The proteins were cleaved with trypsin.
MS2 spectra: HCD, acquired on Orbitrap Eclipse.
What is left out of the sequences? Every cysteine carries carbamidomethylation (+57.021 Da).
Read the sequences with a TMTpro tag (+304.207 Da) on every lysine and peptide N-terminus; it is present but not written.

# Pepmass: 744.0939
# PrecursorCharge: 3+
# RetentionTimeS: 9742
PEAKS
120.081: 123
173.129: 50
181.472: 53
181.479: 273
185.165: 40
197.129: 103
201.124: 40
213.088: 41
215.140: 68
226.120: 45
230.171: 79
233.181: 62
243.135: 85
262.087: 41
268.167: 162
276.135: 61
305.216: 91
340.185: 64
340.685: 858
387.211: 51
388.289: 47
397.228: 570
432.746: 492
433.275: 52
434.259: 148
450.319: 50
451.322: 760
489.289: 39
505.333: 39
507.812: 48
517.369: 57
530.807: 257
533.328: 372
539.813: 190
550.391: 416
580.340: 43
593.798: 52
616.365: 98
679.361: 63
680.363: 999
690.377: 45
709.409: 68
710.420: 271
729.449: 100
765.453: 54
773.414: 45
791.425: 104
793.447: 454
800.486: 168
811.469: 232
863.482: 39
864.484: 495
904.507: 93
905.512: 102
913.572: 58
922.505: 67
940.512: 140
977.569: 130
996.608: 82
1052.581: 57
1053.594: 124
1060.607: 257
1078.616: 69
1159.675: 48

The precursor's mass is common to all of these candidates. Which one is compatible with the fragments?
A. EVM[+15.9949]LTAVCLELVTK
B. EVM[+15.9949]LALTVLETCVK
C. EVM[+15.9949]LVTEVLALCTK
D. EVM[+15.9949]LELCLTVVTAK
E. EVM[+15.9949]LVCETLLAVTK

Candidate B: EVM[+15.9949]LALTVLETCVK.

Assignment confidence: very high
Peaks accounted for: y1 at 451.322, y2 at 550.391, y3 at 710.420, y4 at 811.469, y5 at 940.512, y6 at 1053.594, b1 at 434.259, b2 at 533.328, b3 at 680.363, b4 at 793.447, b5 at 864.484, b6 at 977.569, b7 at 1078.616, y5-H2O at 922.505, b3-CH4SO at 616.365, b4-CH4SO at 729.449, b5-CH4SO at 800.486, b6-CH4SO at 913.572, b7-H2O at 1060.607, b8-H2O at 1159.675, a2 at 505.333, a4 at 765.453, int(TV-CO) at 173.129, int(LT-H2O) at 197.129, int(TV) at 201.124, int(LT) at 215.140, int(LE) at 243.135, int(TC) at 262.087, tag ion at 305.216
Another precursor seems to contribute: QQETLFQLLIEEK [z=3] - b3 at 690.377, y3 at 709.409, b4 at 791.425, b5 at 904.507